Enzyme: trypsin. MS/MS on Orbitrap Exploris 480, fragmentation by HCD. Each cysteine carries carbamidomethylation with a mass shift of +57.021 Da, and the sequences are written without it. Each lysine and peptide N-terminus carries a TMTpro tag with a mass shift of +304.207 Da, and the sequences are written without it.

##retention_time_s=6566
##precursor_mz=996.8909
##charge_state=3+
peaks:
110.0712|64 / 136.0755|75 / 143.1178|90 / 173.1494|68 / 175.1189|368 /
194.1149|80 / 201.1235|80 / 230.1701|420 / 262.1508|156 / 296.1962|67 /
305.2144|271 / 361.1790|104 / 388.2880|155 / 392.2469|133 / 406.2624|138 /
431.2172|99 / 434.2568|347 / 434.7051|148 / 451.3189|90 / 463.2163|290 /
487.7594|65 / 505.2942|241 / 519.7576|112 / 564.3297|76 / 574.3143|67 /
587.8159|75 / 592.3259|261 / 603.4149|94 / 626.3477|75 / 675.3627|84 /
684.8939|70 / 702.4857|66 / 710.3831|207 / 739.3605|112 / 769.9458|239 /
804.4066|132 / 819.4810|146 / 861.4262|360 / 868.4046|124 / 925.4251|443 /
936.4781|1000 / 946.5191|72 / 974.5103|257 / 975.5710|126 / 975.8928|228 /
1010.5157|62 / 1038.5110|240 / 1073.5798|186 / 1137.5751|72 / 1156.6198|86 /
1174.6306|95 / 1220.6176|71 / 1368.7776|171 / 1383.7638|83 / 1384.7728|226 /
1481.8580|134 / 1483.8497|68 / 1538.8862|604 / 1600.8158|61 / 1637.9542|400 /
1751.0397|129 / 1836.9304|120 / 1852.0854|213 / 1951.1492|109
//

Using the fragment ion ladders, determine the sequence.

In neutral form, the 3+ precursor at m/z 996.8909 has a mass of 2987.651 Da.

For the y series, read from the C-terminus and start from water plus a proton (19.018):
y1 175.1189: +156.1011 = R
y? 710.3831: +535.2642 = a gap (residues unknown)
y? 936.4781: +226.0950 = tentatively E + P, order unknown
y? 1368.7776: +432.2995 = K(+304.21)
y? 1481.8580: +113.0804 = L/I
y? 1538.8862: +57.0282 = G
y? 1637.9542: +99.0680 = V
y? 1751.0397: +113.0855 = L/I
y? 1852.0854: +101.0457 = T
y? 1951.1492: +99.0638 = V
From the last y ion to the intact peptide (MH+): 1037.51 = a gap (residues unknown)

From a start of one proton (1.007), the b ions read from the N-terminal end:
b1 434.2568: +433.2495 = E with the terminal +304.21
b2 505.2942: +71.0374 = A
b3 592.3259: +87.0317 = S
b4 739.3605: +147.0346 = M(+15.99)
b5 868.4046: +129.0441 = E
b6 925.4251: +57.0205 = G
b7 1038.5110: +113.0859 = L/I
b8 1137.5751: +99.0641 = V

From these steps alone: EASM[Oxidation]EGLVTLVGLK[gap 226.0950][gap 535.2642]R. L is written for L/I.

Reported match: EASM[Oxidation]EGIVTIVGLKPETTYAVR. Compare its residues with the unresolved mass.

226.0950: PE, 226.095 by calculation
535.2642: TTYAV, 535.264 by calculation
The peptide's calculated mass is 2987.650 Da.

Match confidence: 0.99
What each peak is:
mz,ion
175.1189,y1
710.3831,y6
936.4781,y8
1368.7776,y9
684.8939,y9(2+)
1481.8580,y10
1538.8862,y11
769.9458,y11(2+)
1637.9542,y12
819.4810,y12(2+)
1751.0397,y13
1852.0854,y14
1951.1492,y15
434.2568,b1
505.2942,b2
592.3259,b3
739.3605,b4
868.4046,b5
925.4251,b6
1038.5110,b7
1137.5751,b8
574.3143,b3-H2O
675.3627,b4-CH4SO
804.4066,b5-CH4SO
861.4262,b6-CH4SO
974.5103,b7-CH4SO
1073.5798,b8-CH4SO
1174.6306,b9-CH4SO
1220.6176,b9-H2O
406.2624,a1
564.3297,a3
1010.5157,a7
201.1235,internal VT
603.4149,internal GLK
702.4857,internal VGLK
136.0755,imm. Y
305.2144,intact tag